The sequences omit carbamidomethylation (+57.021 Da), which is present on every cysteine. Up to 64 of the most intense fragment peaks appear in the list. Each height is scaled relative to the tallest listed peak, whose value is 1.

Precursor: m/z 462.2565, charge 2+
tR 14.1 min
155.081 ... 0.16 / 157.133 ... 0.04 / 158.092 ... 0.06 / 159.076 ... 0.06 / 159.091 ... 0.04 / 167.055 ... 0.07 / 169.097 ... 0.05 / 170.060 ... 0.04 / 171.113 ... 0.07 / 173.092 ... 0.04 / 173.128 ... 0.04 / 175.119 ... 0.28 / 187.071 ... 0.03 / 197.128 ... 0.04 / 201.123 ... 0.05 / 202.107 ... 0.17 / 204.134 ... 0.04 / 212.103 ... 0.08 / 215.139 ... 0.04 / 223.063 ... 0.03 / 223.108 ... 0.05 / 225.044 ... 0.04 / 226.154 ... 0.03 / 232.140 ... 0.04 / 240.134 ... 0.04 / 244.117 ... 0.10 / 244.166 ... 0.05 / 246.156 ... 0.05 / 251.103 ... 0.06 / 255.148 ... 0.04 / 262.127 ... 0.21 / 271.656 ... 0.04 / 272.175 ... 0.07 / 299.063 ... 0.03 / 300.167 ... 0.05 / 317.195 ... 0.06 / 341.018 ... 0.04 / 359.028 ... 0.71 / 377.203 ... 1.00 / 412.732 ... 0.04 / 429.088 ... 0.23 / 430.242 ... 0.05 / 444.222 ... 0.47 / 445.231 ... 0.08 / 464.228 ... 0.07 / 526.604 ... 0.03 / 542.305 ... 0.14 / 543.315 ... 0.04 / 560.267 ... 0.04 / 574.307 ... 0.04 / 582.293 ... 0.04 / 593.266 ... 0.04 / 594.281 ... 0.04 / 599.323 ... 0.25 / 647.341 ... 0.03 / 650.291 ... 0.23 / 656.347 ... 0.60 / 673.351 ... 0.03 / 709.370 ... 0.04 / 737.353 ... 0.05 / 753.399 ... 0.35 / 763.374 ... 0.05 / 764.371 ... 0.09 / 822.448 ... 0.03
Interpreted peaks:
155.081 int(PG)
158.092 y1-NH3
171.113 b2
175.119 y1
212.103 int(PGG)
246.156 y2
271.656 y5²⁺
300.167 y6²⁺
317.195 y3
377.203 y8²⁺
542.305 y5
582.293 y6-NH3
599.323 y6
656.347 y7
753.399 y8
Interpretation: GLPGGPQAAR
Reliability: 0.99
Alternatives: nothing close
Modified residues: none
Formula: C39H66N14O12
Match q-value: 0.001
Neutral mass: 922.498 Da

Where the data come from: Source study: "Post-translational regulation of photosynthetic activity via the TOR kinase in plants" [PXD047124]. Sample species: Nicotiana benthamiana. Sample details: material: leaf. Protease for the digest: trypsin. Fragment spectra were generated by HCD and measured on Q Exactive.